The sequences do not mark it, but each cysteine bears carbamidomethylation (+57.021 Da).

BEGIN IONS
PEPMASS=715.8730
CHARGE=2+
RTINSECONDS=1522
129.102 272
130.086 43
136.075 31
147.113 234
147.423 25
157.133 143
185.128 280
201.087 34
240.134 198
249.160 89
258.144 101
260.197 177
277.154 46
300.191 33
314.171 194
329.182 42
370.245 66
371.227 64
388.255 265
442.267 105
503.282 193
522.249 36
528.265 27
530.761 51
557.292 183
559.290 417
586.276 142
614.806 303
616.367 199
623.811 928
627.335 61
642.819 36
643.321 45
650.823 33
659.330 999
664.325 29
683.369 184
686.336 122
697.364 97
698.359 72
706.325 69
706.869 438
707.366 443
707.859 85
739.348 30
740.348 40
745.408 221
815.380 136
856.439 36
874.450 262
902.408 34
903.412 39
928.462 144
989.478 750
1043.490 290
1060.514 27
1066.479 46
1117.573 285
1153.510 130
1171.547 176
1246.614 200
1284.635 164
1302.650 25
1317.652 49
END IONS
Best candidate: IAEKDEELDQLK
Reliability: secure
Modified residues: none
Molecular formula: C61H103N15O24
Calculated mass: 1429.7300 Da
Stretches of unproven order: none
Labelled peaks:
y11++ 659.330
y10++ 623.811
y8+ 989.478
precursor-H2O++ 13C 707.366
precursor-H2O++ 706.869
y9++ 559.290
y10-H2O++ 614.806
b9+ 1043.490
y9+ 1117.573
b2+ 185.128
y1-H2O+ 129.102
y3+ 388.255
y7+ 874.450
y1+ 147.113
y6+ 745.408
y10+ 1246.614
y5+ 616.367
int EK-H2O 240.134
b3+ 314.171
y4+ 503.282
b5+ 557.292
y2+ 260.197
b10+ 1171.547
b11+ 1284.635
b8+ 928.462
a2+ 157.133
b10++ 586.276
b7+ 815.380
b6+ 686.336
b4+ 442.267
int EK 258.144
y3-H2O+ 370.245
y3-NH3+ 371.227
y11+ 1317.652
b11++ 13C 643.321
y1-NH3+ 130.086
int AEK 329.182
b11++ 642.819
y7-H2O+ 856.439
b9++ 522.249
int AE 201.087
y11-NH3++ 650.823

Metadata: Conditions of this sample: run type: standard. Fragmentation mode: HCD. Material: synthetic peptides.